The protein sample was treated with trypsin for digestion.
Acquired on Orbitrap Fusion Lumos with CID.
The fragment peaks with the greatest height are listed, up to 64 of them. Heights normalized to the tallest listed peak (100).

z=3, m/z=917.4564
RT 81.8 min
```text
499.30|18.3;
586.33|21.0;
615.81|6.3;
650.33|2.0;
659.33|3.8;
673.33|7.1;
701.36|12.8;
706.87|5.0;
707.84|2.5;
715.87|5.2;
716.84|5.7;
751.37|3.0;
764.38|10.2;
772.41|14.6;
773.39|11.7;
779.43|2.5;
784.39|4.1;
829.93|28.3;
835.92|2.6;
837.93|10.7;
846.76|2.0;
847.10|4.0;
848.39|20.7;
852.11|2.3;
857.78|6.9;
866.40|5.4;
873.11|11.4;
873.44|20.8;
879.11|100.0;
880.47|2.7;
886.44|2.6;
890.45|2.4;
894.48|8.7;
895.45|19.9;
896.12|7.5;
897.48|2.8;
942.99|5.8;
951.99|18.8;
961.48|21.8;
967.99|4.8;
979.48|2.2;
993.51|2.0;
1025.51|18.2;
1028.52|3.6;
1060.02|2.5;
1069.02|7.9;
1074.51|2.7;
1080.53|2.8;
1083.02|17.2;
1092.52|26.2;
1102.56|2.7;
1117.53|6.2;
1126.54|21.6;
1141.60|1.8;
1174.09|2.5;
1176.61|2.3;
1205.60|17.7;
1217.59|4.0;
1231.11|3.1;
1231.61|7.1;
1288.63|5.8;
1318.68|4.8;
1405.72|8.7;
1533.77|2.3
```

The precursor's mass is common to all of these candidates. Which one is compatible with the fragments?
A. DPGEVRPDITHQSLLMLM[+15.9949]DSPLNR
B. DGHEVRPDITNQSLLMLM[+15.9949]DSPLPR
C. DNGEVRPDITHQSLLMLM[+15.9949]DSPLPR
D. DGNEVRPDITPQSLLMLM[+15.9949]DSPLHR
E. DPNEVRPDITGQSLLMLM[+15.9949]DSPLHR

A (DPGEVRPDITHQSLLMLM[+15.9949]DSPLNR). b and y ion matches: 30 for A, 1 for B, 1 for C, 1 for D and 1 for E.

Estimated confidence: almost certain
Marked peaks: y23+++ = 879.11, b15++ = 829.93, y9+ = 1092.52, y8+ = 961.48, b20++ = 1126.54, y5+ = 586.33, y7+ = 848.39, b16++ = 895.45, b17++ = 951.99, y4+ = 499.30, b18++ = 1025.51, y10+ = 1205.60, b19++ = 1083.02, y6+ = 701.36, b14++ = 773.39, b14-H2O++ = 764.38, y12+ = 1405.72, prec-CH4SO+++ = 896.12, b12++ = 673.33, b22++ = 1231.61, b20-H2O++ = 1117.53, y16++ = 942.99, b23++ = 1288.63, b13++ = 716.84, b8+ = 866.40, y11+ = 1318.68, y7-CH4SO+ = 784.39, y22+++ isotope = 847.10, b11+ = 1217.59, y9-CH4SO+ = 1028.52, b7+ = 751.37, b10+ = 1080.53, y8-CH4SO+ = 897.48, y9-H2O+ = 1074.51, y15++ = 886.44, y14++ = 835.92, b13-H2O++ = 707.84, y13+ = 1533.77, y20++ = 1176.61, b9+ = 979.48, y22+++ = 846.76, y10-CH4SO+ = 1141.60